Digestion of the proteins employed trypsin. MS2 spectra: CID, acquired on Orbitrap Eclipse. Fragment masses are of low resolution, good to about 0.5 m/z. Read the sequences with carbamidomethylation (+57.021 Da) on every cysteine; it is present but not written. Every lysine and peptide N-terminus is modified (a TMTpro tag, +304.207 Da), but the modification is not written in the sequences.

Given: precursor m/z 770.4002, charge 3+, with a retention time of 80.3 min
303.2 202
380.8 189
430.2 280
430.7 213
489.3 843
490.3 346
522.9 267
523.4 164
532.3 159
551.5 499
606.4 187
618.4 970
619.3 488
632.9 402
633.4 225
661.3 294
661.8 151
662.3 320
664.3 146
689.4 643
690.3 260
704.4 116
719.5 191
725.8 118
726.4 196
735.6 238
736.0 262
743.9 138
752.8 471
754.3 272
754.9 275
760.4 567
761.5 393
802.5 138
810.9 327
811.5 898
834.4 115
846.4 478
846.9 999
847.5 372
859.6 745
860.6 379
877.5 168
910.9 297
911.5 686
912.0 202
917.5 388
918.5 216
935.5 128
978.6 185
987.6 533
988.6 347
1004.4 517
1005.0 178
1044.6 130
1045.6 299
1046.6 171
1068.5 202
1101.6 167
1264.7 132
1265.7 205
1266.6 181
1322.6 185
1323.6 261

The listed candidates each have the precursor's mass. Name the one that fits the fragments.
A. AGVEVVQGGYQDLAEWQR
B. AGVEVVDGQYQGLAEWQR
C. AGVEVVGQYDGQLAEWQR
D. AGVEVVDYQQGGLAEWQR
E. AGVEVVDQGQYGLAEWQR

The peptide is AGVEVVQGGYQDLAEWQR (A).

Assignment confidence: 99%
Peaks accounted for: 303.2 [y2], 489.3 [y3], 490.3 [y3 13C], 532.3 [b3], 551.5 [b9^2], 618.4 [y4], 619.3 [y4 13C], 632.9 [b10^2], 661.8 [y11^2], 689.4 [y5], 690.3 [y5 13C], 725.8 [y12^2], 754.9 [b12^2], 760.4 [b5], 802.5 [y6], 810.9 [b13^2], 846.9 [b14^2], 859.6 [b6], 860.6 [b6 13C], 910.9 [b15^2], 917.5 [y7], 918.5 [y7 13C], 987.6 [b7], 988.6 [b7 13C], 1004.4 [b16^2], 1044.6 [b8], 1045.6 [y8], 1046.6 [y8 13C], 1101.6 [b9], 1264.7 [b10], 1265.7 [y10], 1266.6 [y10 13C], 1322.6 [y11]